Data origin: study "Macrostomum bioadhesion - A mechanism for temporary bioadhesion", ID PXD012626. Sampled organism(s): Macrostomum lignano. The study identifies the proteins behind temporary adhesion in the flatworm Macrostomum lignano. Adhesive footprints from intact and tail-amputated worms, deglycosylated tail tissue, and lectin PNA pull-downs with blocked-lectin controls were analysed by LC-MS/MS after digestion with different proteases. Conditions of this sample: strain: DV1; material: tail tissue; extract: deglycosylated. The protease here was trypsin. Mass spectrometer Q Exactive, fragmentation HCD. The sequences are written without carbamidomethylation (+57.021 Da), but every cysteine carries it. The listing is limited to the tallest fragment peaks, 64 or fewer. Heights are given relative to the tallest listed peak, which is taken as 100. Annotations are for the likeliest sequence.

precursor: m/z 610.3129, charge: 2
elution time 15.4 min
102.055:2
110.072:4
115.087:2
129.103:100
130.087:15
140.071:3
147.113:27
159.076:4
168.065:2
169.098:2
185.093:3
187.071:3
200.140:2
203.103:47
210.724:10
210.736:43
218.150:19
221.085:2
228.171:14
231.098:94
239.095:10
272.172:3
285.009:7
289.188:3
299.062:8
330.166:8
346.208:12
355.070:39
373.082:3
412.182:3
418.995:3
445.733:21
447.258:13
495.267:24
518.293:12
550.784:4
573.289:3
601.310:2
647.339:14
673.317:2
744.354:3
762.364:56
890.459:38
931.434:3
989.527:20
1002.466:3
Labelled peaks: 147.113 = y1 +K; 218.150 = y2 +A; 289.188 = y3 +A; 346.208 = y4 +G; 447.258 = y5 +T; 518.293 = y6 +A; 647.339 = y7 +E; 762.364 = y8 +D; 890.459 = y9 +K; 445.733 = y9(2+); 989.527 = y10 +V; 495.267 = y10(2+); 231.098 = b2 +TE; 330.166 = b3 +V; 573.289 = b5 +KD; 931.434 = b9; 129.103 = y1-H2O; 130.087 = y1-NH3; 200.140 = y2-H2O; 744.354 = y8-H2O; 550.784 = y11-H2O(2+); 203.103 = a2; 601.310 = p-H2O(2+); 159.076 = int TG; 228.171 = int VK; 102.055 = immonium E
Possible peptides:
1. TEVKDEATGAAK (confidence 99%)
Chemical formula: C50H86N14O21
Calculated monoisotopic mass: 1218.6092 Da
Bond coverage: 10 of 11
Precursor neutral mass: 1218.611 Da